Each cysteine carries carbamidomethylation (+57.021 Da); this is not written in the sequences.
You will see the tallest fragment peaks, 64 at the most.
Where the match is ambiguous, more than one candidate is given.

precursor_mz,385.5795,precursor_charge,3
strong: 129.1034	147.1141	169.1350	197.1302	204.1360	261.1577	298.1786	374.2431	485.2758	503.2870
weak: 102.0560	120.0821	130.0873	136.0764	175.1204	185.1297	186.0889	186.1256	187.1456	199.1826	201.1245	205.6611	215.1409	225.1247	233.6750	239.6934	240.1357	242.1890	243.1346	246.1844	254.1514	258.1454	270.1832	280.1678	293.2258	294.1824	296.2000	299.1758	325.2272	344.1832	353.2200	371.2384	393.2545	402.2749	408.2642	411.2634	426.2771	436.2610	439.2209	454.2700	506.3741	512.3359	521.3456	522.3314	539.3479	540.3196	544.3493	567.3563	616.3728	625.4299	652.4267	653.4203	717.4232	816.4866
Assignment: KLPVLETNLK
Confidence: likely
Other candidates: KLPVLTENLK, long shot; TPIKVELVAGK, long shot
Identified fragments under the best match: 102.0560 imm(E) | 129.1034 y1-H2O | 130.0873 y1-NH3 | 147.1141 y1 | 242.1890 b2 | 374.2431 y3 | 717.4232 y6 | 816.4866 y7

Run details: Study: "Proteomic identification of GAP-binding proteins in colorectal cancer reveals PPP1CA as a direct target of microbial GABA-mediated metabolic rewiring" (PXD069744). The sample derives from Homo sapiens. Protease used: trypsin. Acquisition: HCD on Orbitrap Fusion Lumos.